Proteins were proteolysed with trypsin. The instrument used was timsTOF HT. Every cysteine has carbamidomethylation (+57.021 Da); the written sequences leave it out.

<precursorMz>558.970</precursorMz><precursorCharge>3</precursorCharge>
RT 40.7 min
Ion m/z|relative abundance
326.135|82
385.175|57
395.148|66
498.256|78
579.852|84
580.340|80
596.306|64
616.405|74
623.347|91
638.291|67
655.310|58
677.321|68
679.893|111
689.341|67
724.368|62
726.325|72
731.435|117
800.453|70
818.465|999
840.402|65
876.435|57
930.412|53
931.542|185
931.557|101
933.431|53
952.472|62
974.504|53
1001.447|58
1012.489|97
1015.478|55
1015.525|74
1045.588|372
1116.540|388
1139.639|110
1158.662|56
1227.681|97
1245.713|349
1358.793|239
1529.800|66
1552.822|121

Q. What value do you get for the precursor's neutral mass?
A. Using (m/z − 1.00728) × 3, the mass is 1673.888 Da.

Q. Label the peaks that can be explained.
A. 616.405 y5, 731.435 y6 +D, 818.465 y7 +S, 931.542 y8 +I, 1045.588 y9 +N, 1158.662 y10 +L, 1245.713 y11 +S, 623.347 y11²⁺, 1358.793 y12 +L, 679.893 y12²⁺, 800.453 y7-H2O, 1227.681 y11-H2O, 840.402 b8-NH3

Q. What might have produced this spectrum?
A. NSDLSLNISDDKLLK
Estimated probability: 99%
Also possible: n/a